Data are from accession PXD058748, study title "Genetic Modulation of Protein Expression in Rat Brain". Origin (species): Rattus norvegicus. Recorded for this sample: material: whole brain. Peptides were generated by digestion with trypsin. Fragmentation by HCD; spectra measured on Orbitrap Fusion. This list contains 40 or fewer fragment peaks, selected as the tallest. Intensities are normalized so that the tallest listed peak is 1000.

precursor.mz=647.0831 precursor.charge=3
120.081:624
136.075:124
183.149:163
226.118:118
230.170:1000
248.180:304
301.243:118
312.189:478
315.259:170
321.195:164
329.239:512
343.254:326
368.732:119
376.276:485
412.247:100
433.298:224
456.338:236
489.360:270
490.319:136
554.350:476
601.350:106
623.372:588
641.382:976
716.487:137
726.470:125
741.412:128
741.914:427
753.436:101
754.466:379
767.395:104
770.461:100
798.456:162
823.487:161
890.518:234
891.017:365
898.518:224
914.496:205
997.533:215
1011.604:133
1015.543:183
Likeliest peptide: (ac)-AALK(tmt)DQLIVNLLK(tmt)
Posterior probability: 90%
Formula: C84[13C]8H161N19[15N]2O23
Matched intensity: 22%
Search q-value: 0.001
Precursor neutral mass: 1938.227 Da
Fragment assignments: 376.276 is y1, 489.360 is y2, 716.487 is y4, 770.461 is b5, 898.518 is b6, 1011.604 is b7, 753.436 is b5-NH3, 230.170 is cleaved tag